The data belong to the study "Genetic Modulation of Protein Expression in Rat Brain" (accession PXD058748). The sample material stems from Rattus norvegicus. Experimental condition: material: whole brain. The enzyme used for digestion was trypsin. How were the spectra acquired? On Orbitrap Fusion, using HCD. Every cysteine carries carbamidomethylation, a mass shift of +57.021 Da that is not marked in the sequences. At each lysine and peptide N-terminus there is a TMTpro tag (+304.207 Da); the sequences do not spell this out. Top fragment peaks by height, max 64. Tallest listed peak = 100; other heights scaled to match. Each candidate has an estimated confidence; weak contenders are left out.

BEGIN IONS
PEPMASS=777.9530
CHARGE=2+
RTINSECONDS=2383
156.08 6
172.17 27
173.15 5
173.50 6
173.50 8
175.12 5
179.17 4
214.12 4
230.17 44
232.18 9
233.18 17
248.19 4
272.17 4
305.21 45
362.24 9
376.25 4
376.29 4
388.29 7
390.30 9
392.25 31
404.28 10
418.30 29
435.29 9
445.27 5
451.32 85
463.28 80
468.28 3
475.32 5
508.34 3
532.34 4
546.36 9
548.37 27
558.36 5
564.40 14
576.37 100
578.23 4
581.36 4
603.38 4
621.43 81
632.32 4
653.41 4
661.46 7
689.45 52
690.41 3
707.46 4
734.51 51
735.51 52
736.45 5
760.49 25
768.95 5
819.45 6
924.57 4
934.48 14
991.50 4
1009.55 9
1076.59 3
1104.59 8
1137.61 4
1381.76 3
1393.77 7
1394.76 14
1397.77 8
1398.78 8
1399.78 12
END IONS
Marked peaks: 451.32 y1 +K; 564.40 y2 +L; 621.43 y3 +G; 736.45 y4 +D; 1009.55 y7 +GSE; 1137.61 y8 +Q; 418.30 b1 +L; 546.36 b2 +Q; 603.38 b3 +G; 690.41 b4 +S; 819.45 b5 +E; 934.48 b6 +D; 991.50 b7 +G; 1104.59 b8 +L; 390.30 a1; 1076.59 a8; 768.95 precursor-H2O++; 305.21 whole tag
Peptide call: LQGSEDGLK (0.99)
Calculated mass: 1553.8910 Da | Error: +0.3 ppm | Matched intensity: 32% | Cleavages seen: 8 of 8 | Source protein: RUN and FYVE domain containing 2 (Rufy2, A0A0G2K4D6) | Position in protein: 499-507 | Neutral mass: 1553.891 Da